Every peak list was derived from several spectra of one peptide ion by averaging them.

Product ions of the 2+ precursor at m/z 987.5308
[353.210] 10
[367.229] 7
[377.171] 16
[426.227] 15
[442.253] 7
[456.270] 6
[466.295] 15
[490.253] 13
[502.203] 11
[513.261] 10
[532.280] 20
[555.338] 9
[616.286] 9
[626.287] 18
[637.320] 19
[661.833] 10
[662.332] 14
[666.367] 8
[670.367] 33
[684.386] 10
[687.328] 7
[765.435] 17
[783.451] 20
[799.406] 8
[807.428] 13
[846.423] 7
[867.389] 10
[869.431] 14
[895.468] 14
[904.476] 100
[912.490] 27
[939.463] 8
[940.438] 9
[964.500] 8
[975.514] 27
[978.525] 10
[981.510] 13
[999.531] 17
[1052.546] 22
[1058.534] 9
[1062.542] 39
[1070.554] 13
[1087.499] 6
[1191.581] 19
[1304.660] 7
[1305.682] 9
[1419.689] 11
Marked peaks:
  377.171 y3
  490.253 y4
  637.320 y5
  807.428 y7
  904.476 y8
  975.514 y9
  1062.542 y10
  1191.581 y11
  1304.660 y12
  1419.689 y13
  555.338 b6
  670.367 b7
  783.451 b8
  912.490 b9
  999.531 b10
  1070.554 b11
  353.210 b4-H2O
  466.295 b5-H2O
  765.435 b8-H2O
  981.510 b10-H2O
  1052.546 b11-H2O
  1305.682 y12 M+1
Candidates:
* IAVSIADLESAPGLFLSDR, 0.99
PTMs: none | Calculated monoisotopic mass: 1973.0470 Da | Matched intensity: 65% | Order not shown by the fragments: I1-A6, G13-L14, S17-R19

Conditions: Sample organism: Zea mays. For these spectra the fragmentation method was CID.